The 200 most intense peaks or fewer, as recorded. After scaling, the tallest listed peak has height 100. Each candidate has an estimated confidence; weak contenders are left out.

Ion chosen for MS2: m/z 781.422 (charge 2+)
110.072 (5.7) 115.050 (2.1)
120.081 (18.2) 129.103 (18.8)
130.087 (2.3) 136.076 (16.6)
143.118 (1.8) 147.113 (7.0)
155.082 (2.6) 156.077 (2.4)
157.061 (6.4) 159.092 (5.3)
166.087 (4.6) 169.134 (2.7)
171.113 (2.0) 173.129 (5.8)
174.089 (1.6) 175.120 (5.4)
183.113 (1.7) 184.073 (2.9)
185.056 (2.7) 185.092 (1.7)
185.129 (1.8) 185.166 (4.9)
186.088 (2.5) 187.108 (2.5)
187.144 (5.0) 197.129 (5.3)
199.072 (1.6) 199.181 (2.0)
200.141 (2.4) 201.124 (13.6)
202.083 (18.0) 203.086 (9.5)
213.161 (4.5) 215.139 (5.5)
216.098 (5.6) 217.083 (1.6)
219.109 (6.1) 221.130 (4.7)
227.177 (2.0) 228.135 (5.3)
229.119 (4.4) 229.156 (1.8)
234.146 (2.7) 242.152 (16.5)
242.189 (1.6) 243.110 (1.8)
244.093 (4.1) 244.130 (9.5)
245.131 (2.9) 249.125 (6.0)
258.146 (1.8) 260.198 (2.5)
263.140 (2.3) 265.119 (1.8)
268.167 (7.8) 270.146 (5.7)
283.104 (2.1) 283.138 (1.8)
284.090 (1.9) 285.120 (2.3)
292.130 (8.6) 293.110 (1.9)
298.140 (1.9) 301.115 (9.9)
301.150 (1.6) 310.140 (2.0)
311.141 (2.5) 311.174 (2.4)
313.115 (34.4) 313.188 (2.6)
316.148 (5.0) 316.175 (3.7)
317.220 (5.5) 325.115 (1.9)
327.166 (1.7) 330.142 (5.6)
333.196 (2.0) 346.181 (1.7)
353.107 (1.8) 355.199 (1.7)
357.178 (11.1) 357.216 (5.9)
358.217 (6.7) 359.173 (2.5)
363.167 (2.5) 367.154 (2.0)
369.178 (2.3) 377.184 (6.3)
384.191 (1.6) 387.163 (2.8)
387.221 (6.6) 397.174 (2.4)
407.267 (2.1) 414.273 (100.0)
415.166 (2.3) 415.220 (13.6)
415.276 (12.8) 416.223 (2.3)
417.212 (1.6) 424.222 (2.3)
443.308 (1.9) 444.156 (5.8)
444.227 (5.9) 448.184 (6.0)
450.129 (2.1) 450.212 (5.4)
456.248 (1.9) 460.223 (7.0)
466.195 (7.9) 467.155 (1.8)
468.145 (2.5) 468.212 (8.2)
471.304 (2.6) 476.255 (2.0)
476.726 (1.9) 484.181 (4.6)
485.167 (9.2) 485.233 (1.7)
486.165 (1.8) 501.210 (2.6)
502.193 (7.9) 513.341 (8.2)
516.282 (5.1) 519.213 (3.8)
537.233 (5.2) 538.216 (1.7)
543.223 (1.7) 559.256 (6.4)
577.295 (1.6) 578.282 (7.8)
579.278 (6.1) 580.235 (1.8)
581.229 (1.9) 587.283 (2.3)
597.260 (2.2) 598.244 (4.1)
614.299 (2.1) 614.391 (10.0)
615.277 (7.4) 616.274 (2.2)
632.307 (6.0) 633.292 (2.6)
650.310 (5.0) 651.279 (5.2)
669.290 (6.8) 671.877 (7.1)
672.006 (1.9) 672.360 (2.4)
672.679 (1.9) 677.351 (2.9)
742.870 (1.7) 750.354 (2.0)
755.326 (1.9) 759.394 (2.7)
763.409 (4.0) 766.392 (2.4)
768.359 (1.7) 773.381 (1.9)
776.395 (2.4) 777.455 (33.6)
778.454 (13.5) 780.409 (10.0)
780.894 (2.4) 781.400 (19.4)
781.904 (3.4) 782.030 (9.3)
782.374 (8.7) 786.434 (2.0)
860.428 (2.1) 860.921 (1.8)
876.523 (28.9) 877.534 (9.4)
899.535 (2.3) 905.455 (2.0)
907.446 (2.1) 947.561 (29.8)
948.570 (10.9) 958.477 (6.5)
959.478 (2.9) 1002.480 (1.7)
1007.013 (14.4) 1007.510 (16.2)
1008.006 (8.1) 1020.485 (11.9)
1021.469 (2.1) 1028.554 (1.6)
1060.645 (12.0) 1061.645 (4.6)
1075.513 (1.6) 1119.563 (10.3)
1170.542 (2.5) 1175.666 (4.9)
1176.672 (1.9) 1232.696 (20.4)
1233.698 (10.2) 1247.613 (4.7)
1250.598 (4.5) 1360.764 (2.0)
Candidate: SNQGDLAVYTVPGLK (very strong)
Explained intensity: 49% | Cleavages seen: 13 of 14 | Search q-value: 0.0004 | Taxon: Nematostella vectensis | Neutral mass: 1560.829 Da | Residues the ladder does not order: S1-N2
Annotated peaks:
414.27: y4
313.12: b3-NH3
777.46: y7
947.56: y9
876.52: y8
1232.70: y12
129.10: y1-H2O
202.08: b2
136.08: imm Y
201.12: int TV
778.45: y7 iso1
415.28: y4 iso1
1060.65: y10
357.18: int GDLA
948.57: y9 iso1
1233.70: y12 iso1
614.39: y6
301.12: int QGD
877.53: y8 iso1
485.17: b5-NH3
513.34: y5
502.19: b5
268.17: int PGL
615.28: b6
671.88: y13-H2O++
147.11: y1
669.29: b7-NH3
173.13: int TV-CO
330.14: b3
317.22: y3
197.13: int VP
1175.67: y11
1061.65: y10 iso1
484.18: b5-H2O
229.12: int DL
598.24: b6-NH3
184.07: b2-H2O
387.16: b4
169.13: int VP-CO
185.06: b2-NH3
155.08: int PG
186.09: int QG
260.20: y2
672.36: y13-NH3++
130.09: y1-NH3
587.28: a6
263.14: int VY
597.26: b6-H2O
171.11: int AV
1360.76: y13
1176.67: y11 iso1
243.11: int NQ
143.12: int AV-CO
265.12: int YT
185.13: int LA
768.36: b8-NH3
355.20: int TVPG
183.11: int TV-H2O
174.09: a2
242.19: y2-H2O

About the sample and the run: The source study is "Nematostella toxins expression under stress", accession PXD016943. Source organism: Nematostella vectensis. Conditions of this sample: material: whole polyps (3 females pooled); strain: North Carolina population; treatment: control (20 °C, normal conditions). Peptides were produced with trypsin as the protease. Run on Q Exactive, fragmented with HCD.